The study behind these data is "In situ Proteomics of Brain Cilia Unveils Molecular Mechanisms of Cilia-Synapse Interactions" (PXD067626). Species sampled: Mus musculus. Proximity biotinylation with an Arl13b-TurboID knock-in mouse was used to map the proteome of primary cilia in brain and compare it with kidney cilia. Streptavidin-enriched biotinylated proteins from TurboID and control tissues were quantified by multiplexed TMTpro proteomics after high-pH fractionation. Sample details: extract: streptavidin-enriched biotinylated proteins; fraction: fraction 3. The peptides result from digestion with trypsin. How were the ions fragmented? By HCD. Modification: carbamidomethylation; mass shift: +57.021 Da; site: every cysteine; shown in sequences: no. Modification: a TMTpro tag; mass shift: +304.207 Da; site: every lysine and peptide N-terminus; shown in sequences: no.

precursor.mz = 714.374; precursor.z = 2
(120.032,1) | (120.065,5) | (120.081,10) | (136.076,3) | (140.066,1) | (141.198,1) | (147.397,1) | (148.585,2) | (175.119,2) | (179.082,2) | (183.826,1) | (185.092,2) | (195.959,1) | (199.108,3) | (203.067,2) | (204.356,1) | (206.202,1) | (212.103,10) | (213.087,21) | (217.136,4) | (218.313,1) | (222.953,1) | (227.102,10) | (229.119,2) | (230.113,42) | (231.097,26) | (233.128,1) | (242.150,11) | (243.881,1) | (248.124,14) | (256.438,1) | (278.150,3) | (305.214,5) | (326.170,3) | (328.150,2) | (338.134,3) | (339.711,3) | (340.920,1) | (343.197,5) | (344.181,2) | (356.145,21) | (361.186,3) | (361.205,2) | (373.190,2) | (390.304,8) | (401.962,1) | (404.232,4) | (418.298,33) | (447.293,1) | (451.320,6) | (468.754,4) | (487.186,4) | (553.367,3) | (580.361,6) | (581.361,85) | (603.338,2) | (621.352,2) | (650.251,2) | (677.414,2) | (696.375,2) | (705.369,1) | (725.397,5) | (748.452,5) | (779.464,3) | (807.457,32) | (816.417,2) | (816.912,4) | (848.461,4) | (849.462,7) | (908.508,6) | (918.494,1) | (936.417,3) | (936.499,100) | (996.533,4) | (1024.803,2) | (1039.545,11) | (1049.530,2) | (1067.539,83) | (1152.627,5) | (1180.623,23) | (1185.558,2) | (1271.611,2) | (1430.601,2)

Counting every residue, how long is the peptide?
Length: 9 residues.

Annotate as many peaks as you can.
b5 936.499
b2 581.361
b6 1067.539
y2-H2O 230.113
b1 418.298
b4 807.457
y2-NH3 231.097
b7 1180.623
int(PEE) 356.145
y2 248.124
a6 1039.545
int(IQ) 242.150
int(PE) 227.102
a1 390.304
a5 908.508
intact tag 305.214
y1 120.065
a7 1152.627
y3-H2O 343.197
int(PEEM) 487.186
int(PE-CO) 199.108
int(PEE-H2O) 338.134
a2 553.367
a4 779.464
Imm-Y 136.076
y3-NH3 344.181
y3 361.205
int(MIQ) 373.190
b6-H2O 1049.530
b5-H2O 918.494
precursor-H2O++ 705.369

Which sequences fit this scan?
IYPEEMIQT, probability 0.99